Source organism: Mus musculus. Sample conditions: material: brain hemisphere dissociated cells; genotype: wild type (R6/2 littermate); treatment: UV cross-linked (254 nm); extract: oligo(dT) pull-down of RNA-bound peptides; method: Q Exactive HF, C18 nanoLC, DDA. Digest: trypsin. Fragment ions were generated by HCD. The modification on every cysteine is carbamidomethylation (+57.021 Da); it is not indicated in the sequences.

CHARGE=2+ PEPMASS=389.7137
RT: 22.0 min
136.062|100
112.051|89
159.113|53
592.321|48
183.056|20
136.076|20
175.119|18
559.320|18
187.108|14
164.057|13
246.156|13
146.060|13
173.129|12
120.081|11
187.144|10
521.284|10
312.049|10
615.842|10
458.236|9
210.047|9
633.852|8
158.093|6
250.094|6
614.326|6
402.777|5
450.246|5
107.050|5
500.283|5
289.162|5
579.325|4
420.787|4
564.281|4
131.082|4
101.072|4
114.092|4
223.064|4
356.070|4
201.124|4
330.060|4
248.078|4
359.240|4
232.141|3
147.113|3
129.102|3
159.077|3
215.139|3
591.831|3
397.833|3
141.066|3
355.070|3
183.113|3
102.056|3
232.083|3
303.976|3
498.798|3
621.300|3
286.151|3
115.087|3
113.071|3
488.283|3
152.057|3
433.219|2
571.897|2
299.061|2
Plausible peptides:
1. SVAAFQR [95%]
PTMs: none
Calculated mass: 777.4133 Da
Error: -0.6 ppm
Matched intensity: 28%
Cleavages seen: 4 of 6
Observed mass: 777.413 Da
Stretches of unproven order: S1-V2, F5-Q6
Annotated peaks: 101.072 (imm Q), 120.081 (imm F), 158.093 (y(1)-NH3), 159.113 (a(2)), 175.119 (y(1)), 187.108 (b(2)), 286.151 (y(2)-NH3), 433.219 (y(3)-NH3), 450.246 (y(3)), 458.236 (b(5)-H2O), 521.284 (y(4)), 592.321 (y(5))